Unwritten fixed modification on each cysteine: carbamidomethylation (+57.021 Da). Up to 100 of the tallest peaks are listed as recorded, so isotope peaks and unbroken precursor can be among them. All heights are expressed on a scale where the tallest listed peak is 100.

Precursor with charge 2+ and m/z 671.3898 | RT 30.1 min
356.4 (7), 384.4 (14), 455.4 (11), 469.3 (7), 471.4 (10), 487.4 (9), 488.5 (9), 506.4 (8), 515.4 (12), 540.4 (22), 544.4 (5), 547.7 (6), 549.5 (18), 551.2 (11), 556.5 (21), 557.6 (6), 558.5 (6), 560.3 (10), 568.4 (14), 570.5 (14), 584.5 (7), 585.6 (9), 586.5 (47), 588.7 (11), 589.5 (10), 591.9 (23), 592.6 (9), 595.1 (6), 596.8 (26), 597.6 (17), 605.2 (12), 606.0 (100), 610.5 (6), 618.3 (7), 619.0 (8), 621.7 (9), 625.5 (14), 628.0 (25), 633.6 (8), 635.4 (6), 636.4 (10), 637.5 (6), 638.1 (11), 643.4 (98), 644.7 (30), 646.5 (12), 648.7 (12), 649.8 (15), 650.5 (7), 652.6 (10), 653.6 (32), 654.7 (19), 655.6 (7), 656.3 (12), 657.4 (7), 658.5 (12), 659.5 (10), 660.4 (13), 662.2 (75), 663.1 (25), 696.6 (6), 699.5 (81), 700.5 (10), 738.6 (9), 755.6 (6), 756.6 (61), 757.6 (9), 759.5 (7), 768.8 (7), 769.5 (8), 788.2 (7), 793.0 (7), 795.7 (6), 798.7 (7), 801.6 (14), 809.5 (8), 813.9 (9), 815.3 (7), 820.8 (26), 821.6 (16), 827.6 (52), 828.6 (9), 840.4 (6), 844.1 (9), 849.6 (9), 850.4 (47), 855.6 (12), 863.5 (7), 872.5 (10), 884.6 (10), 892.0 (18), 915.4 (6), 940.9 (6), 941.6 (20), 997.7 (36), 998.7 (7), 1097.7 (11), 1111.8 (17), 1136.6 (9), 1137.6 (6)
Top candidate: ATKDAGVIAGLNVL - 99%
Mods: none
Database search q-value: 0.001
Precursor neutral mass: 1340.765 Da
Specificity: one end was not made by the enzyme
Matched peaks:
515.4 → y5
586.5 → y6
699.5 → y7
798.7 → y8
855.6 → y9
585.6 → y12++
487.4 → b5
544.4 → b6
643.4 → b7
756.6 → b8
827.6 → b9
884.6 → b10
997.7 → b11
606.0 → b13++
469.3 → b5-H2O
625.5 → b7-H2O
738.6 → b8-H2O
662.2 → prec-H2O++
700.5 → y7 13C
757.6 → b8 13C
828.6 → b9 13C
998.7 → b11 13C

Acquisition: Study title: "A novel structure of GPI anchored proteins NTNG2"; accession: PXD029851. Source species: Homo sapiens. The study examines which ethanolamine-phosphate on the GPI glycan (on the second or third mannose) bridges the GPI-anchored protein NTNG2. HA-tagged NTNG2 expressed in Expi293F cells was released by PI-PLC, purified, and its C-terminal GPI-linked peptide was characterised by LC-MS/MS. A single run is deposited. Sample details: strain: Expi293F; material: purified protein from PI-PLC-released cell supernatant; genotype: transient expression of HA-NTNG2; extract: HA affinity purification, in-gel chymotrypsin digest. Protease for the digest: chymotrypsin. The spectra were recorded on LTQ Orbitrap Velos. Fragment tolerance: 0.5 m/z.